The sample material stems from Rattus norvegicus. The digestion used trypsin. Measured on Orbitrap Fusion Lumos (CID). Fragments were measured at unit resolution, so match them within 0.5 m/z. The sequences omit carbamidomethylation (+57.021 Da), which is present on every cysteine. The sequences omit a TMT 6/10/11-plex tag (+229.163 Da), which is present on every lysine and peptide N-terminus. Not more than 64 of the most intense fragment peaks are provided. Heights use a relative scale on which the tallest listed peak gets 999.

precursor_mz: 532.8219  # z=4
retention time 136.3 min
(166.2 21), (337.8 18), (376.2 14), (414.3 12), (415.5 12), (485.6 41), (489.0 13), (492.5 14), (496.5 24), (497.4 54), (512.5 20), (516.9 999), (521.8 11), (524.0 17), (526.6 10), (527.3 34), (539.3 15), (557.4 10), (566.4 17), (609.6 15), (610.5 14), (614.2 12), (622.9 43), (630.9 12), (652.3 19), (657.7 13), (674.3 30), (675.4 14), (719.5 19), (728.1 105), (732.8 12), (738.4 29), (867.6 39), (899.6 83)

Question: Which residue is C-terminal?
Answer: Residue: arginine (R).

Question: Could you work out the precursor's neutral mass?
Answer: 2127.258 Da = 4 × (m/z − 1.00728).

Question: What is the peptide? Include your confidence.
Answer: IALM[Oxidation]PLLQAEKDRR
Assignment confidence: 0.99
Other contenders: none

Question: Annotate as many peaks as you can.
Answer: 166.2 -> y2²⁺, 485.6 -> y10³⁺, 527.3 -> b3, 622.9 -> y8²⁺, 674.3 -> b4, 675.4 -> b4 iso1, 728.1 -> y10²⁺, 899.6 -> b12²⁺

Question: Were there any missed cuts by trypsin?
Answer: 2: after K11 and R13.

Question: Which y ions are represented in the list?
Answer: y2, y8 and y10.

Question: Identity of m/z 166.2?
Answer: m/z 166.2 is due to y2²⁺, that is, the last 2 residues (RR), charge 2+.

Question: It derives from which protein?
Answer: NADH dehydrogenase [ubiquinone] 1 alpha subcomplex subunit 13 (Yjefn3, A0ABK0LD16), residues 69 to 82 (not unique: other genes encoding it, 2).